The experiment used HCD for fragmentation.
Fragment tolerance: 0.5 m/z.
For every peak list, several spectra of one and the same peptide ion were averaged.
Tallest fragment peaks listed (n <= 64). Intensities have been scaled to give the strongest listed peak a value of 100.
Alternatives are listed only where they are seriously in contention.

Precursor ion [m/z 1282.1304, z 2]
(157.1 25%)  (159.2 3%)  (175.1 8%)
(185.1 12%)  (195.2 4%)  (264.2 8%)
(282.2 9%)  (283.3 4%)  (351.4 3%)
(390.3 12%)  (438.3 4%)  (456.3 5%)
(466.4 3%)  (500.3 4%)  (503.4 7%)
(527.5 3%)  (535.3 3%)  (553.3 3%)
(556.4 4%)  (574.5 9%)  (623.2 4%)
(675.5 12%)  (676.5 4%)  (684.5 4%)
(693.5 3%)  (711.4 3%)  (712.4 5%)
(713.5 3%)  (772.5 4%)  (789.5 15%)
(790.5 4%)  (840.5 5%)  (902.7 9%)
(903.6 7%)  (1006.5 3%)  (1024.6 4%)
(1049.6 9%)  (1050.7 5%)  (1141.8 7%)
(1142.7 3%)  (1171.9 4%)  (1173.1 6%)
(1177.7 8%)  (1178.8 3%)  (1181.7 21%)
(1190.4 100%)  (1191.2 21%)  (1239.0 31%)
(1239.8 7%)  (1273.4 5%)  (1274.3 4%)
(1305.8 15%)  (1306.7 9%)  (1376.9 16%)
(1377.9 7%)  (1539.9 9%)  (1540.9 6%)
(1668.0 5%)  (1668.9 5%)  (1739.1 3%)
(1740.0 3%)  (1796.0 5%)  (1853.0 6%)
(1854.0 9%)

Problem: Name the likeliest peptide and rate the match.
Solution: SPPPSSSAGGAQYAQQFLNTALSQR
Certainty: high, 99%

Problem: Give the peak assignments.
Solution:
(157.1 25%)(a2 or y1-H2O)  (159.2 3%)(?)  (175.1 8%)(y1)
(185.1 12%)(b2)  (195.2 4%)(?)  (264.2 8%)(b3-H2O)
(282.2 9%)(b3)  (283.3 4%)(?)  (351.4 3%)(a4)
(390.3 12%)(y3)  (438.3 4%)(a5)  (456.3 5%)(?)
(466.4 3%)(b5)  (500.3 4%)(?)  (503.4 7%)(y4)
(527.5 3%)(?)  (535.3 3%)(b6-H2O)  (553.3 3%)(b6)
(556.4 4%)(y5-H2O)  (574.5 9%)(y5)  (623.2 4%)(?)
(675.5 12%)(y6)  (676.5 4%)(y6 M+1)  (684.5 4%)(?)
(693.5 3%)(b8-H2O)  (711.4 3%)(b8)  (712.4 5%)(?)
(713.5 3%)(?)  (772.5 4%)(y7-NH3)  (789.5 15%)(y7)
(790.5 4%)(y7 M+1)  (840.5 5%)(?)  (902.7 9%)(y8)
(903.6 7%)(?)  (1006.5 3%)(b12-H2O)  (1024.6 4%)(b12)
(1049.6 9%)(y9)  (1050.7 5%)(y9 M+1)  (1141.8 7%)(y22^2)
(1142.7 3%)(?)  (1171.9 4%)(?)  (1173.1 6%)(?)
(1177.7 8%)(y10)  (1178.8 3%)(y10 M+1)  (1181.7 21%)(?)
(1190.4 100%)(y23^2)  (1191.2 21%)(?)  (1239.0 31%)(y24^2)
(1239.8 7%)(?)  (1273.4 5%)(precursor-H2O^2)  (1274.3 4%)(?)
(1305.8 15%)(y11)  (1306.7 9%)(y11 M+1)  (1376.9 16%)(y12)
(1377.9 7%)(y12 M+1)  (1539.9 9%)(y13)  (1540.9 6%)(y13 M+1)
(1668.0 5%)(y14)  (1668.9 5%)(y14 M+1)  (1739.1 3%)(y15)
(1740.0 3%)(y15 M+1)  (1796.0 5%)(y16)  (1853.0 6%)(y17)
(1854.0 9%)(y17 M+1)